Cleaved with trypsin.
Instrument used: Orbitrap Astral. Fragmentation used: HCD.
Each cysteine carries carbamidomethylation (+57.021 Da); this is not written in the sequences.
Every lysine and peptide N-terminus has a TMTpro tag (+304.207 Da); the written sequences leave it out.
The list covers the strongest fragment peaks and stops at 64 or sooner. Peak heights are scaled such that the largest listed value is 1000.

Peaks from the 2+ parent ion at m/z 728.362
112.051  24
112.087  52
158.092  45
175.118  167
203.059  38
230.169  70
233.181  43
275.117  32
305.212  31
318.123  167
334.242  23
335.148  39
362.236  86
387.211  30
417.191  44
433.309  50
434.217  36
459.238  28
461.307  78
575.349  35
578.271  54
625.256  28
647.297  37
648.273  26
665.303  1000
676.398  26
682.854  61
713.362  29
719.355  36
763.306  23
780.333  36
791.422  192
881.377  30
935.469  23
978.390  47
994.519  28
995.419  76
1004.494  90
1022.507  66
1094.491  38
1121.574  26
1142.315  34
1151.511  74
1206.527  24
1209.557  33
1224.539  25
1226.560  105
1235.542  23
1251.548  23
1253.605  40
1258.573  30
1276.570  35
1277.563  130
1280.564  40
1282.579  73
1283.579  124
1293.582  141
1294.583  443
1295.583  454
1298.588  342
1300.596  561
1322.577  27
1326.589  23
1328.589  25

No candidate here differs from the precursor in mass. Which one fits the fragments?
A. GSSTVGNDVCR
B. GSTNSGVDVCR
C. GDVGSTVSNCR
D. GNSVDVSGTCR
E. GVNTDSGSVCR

E, sequence GVNTDSGSVCR.

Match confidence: secure, 99%
Assigned peaks: y(6) at 665.303, b(5) at 791.422, y(1) at 175.118, y(2)-NH3 at 318.123, b(8)-H2O at 1004.494, b(1) at 362.236, b(2) at 461.307, y(9) at 995.419, b(8) at 1022.507, y(5) at 578.271, immonium R-NH3 at 112.087, a(2) at 433.309, y(9)-NH3 at 978.390, y(1)-NH3 at 158.092, y(3)-NH3 at 417.191, y(2) at 335.148, y(10) at 1094.491, y(6)-H2O at 647.297, y(7) at 780.333, precursor-H2O++ at 719.355, y(3) at 434.217, b(3) at 575.349, whole tag at 305.212, y(8) at 881.377, b(9) at 1121.574, y(6)-NH3 at 648.273, b(4) at 676.398, a(1) at 334.242, y(7)-NH3 at 763.306, b(7) at 935.469